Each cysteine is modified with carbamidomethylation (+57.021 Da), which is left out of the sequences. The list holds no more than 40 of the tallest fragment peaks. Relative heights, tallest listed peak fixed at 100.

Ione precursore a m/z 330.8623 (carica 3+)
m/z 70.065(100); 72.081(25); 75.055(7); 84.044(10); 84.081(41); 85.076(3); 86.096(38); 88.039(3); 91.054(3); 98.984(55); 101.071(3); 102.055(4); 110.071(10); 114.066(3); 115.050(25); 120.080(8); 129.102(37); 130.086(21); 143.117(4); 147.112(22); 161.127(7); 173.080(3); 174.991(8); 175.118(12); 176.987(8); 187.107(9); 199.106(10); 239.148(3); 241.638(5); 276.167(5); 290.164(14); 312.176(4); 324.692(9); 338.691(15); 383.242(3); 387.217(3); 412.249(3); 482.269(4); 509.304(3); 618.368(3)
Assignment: PEVRPPPAK [high, 98%]
Chemical formula: C45H75N13O12 | Precursor mass error: -0.7 ppm | Matched intensity: 59% | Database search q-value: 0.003 | From protein: Myelin-associated oligodendrocyte basic protein (Mobp, Q9D2P8) | Location: 128-136 | Observed mass: 989.565 Da | Residues whose order the peaks leave open: P1-R4
Fragment ions: 147.112 is y1 | 412.249 is y4 | 509.304 is y5 | 482.269 is b4 | 241.638 is b4++ | 290.164 is b5++ | 338.691 is b6++ | 387.217 is b7++ | 129.102 is y1-H2O | 130.086 is y1-NH3 | 324.692 is y6-NH3++ | 199.106 is a2 | 70.065 is immonium P | 72.081 is immonium V | 84.044 is immonium E-H2O | 84.081 is immonium K-NH3 | 102.055 is immonium E

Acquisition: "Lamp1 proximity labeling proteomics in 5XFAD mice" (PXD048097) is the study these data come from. organism=Mus musculus. The digest was prepared with trypsin. Instrument = Q Exactive; fragmentation = HCD.